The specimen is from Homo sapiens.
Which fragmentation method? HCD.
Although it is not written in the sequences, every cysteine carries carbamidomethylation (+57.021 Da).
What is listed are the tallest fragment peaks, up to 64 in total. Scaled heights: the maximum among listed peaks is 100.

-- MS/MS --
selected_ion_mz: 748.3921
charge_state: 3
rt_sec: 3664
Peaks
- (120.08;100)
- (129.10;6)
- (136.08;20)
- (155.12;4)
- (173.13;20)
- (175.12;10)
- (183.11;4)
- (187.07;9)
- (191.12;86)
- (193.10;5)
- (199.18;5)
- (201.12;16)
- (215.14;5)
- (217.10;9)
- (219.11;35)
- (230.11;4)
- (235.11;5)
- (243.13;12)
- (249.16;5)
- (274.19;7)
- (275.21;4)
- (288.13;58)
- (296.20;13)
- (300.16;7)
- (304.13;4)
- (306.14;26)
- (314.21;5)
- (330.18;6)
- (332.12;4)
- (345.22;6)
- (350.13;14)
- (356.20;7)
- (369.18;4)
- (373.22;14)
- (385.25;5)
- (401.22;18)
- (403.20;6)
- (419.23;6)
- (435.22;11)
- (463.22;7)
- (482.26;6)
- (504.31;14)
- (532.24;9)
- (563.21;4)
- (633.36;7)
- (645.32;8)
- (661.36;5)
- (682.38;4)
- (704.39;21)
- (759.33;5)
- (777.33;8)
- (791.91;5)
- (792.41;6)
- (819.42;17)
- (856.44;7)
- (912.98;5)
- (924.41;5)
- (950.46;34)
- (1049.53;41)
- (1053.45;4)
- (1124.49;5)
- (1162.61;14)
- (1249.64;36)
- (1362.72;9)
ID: AFSLIEGYISIVMDAETQKK
Estimated confidence: 99%
Not ruled out: none close
PTMs: none | Chemical formula: C101H163N23O32S | Monoisotopic mass: 2242.1555 Da | Intensity explained: 81% | Cleavages seen: 15 of 19 | Source protein: Cytosolic arginine sensor for mTORC1 subunit 1 (CASTOR1, Q8WTX7) | Protein's organism: Homo sapiens | Stretches of unproven order: A1-F2, G7-Y8, T17-Q18
Peak annotations: Imm-F at 120.08, a2 at 191.12, b3-H2O at 288.13, y9 at 1049.53, y11 at 1249.64, b2 at 219.11, y8 at 950.46, b3 at 306.14, y6 at 704.39, SL-CO internal at 173.13, Imm-Y at 136.08, b4-H2O at 401.22, y7 at 819.42, SL internal at 201.12, y4 at 504.31, EGY internal at 350.13, y10 at 1162.61, SLI-H2O internal at 296.20, IE internal at 243.13, FS-H2O internal at 217.10, y12 at 1362.72, EG internal at 187.07, IEGY internal at 463.22, y5 at 633.36, IEG internal at 300.16, y15++ at 856.44, b4 at 419.23, y14++ 13C at 792.41, y1-H2O at 129.10, SLI internal at 314.21, IE-CO internal at 215.14, FS internal at 235.11, y14++ at 791.91, TQ internal at 230.11, y2 at 275.21, EGY-H2O internal at 332.12, SL-H2O internal at 183.11